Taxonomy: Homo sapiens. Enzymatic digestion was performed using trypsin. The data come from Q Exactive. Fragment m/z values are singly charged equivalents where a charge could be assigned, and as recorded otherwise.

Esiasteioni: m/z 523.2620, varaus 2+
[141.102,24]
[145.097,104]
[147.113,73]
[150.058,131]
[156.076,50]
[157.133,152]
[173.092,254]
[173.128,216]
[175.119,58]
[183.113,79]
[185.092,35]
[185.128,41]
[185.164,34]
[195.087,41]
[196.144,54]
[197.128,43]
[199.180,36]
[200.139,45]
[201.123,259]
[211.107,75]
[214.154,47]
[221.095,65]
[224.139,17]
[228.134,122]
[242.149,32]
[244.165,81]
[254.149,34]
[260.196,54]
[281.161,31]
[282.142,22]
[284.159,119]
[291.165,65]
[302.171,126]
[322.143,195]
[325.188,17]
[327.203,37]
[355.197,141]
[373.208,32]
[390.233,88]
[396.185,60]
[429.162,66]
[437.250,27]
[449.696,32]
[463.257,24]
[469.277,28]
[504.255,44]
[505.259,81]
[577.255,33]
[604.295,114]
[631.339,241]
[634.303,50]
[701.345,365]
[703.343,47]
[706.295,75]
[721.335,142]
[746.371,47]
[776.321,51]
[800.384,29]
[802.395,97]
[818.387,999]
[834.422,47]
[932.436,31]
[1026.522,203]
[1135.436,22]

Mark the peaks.
y1 +K at 147.113 | y3 +GS at 291.165 | y4 +V at 390.233 | y5 +D at 505.259 | y6 +E at 634.303 | y7 +S at 721.335 | y8 +P at 818.387 | y9 +N at 932.436 | b2 +IN at 228.134 | b3 +P at 325.188 | y4-17 at 373.208 | y8-18 at 800.384 | b2-17 at 211.107 | a2 at 200.139 | int PSED at 429.162

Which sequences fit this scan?
INPSEDVGSK [high, 99%]

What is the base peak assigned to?
The ion at m/z 818.387 is y8, corresponding to the last 8 residues (PSEDVGSK), charge 1+.

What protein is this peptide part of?
Protein ELYS (AHCTF1, Q8WYP5), residues 1980 to 1989.

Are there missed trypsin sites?
Zero.

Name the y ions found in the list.
y1, y3, y4, y5, y6, y7, y8 and y9.